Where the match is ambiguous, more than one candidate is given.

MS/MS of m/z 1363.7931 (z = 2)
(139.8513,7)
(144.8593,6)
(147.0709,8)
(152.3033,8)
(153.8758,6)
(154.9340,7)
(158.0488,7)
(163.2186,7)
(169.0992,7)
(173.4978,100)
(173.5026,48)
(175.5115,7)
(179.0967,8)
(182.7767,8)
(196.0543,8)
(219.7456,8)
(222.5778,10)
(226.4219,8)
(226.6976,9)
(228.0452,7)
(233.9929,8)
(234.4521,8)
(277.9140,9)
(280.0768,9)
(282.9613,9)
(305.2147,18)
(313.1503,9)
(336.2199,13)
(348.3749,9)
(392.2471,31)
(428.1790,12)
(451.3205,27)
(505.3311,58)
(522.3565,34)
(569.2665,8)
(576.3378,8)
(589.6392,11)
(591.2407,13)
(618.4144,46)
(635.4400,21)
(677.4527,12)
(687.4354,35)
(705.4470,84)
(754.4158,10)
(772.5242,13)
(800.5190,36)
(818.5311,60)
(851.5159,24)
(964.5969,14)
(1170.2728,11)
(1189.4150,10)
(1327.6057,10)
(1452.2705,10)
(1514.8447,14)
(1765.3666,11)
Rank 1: [TMTpro]-SLLSLPNTDYIQLLSEIAK[TMTpro] (very strong, 99%)
Molecular formula: C112[13C]14H210N24[15N]4O37
Error: -1.7 ppm
From protein: Interferon-inducible double-stranded RNA-dependent protein kinase activator A (Prkra, Q4V8C7)
Taxon: Rattus norvegicus
Precursor neutral mass: 2725.572 Da
Residues the ladder does not order: P6-L13, S15-E16
Fragment annotation:
305.2147,tag ion
313.1503,int. PNT
392.2471,b1
428.1790,int. PNTD
451.3205,y1
505.3311,b2
522.3565,y2
591.2407,int. PNTDY
618.4144,b3
635.4400,y3
677.4527,a4
687.4354,b4-H2O
705.4470,b4
800.5190,b5-H2O
818.5311,b5
851.5159,y5
964.5969,y6

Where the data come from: Sampled organism(s): Rattus norvegicus. Sample details: material: whole brain. Proteins were cut into peptides with trypsin. Tandem mass spectra were obtained on Orbitrap Fusion by means of HCD fragmentation.